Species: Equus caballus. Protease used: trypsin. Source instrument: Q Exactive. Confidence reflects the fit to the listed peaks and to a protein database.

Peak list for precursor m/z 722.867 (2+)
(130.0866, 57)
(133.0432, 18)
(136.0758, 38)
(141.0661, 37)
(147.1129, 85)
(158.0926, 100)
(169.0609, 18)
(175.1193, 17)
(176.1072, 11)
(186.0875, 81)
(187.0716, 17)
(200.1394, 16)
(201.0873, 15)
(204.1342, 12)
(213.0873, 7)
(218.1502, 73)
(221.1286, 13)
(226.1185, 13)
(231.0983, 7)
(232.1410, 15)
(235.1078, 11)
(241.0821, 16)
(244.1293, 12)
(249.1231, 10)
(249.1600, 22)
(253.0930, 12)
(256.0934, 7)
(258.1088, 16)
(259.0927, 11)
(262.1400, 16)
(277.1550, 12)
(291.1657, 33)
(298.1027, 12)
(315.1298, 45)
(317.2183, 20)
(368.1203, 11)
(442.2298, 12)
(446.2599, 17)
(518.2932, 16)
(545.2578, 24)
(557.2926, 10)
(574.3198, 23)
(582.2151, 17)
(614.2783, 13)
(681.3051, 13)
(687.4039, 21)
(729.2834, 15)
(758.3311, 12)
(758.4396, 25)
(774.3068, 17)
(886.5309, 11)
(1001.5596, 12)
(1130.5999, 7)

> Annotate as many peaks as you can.
m/z 130.09: y1-17
m/z 147.11: y1
m/z 158.09: a2
m/z 169.06: b2-17
m/z 186.09: b2
m/z 200.14: y2-18
m/z 201.09: int. AE
m/z 218.15: y2
m/z 231.10: int. EE-28
m/z 241.08: int. EE-18
m/z 244.13: int. DK
m/z 258.11: int. QE
m/z 259.09: int. EE
m/z 298.10: b3-17
m/z 315.13: b3
m/z 317.22: y3
m/z 442.23: int. AIQE
m/z 446.26: y4
m/z 557.29: y5-17
m/z 574.32: y5
m/z 687.40: y6
m/z 758.33: b7
m/z 758.44: y7
m/z 886.53: y8
m/z 1001.56: y9
m/z 1130.60: y10

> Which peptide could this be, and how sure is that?
NAEEDKAIQEVAK
How sure: 99%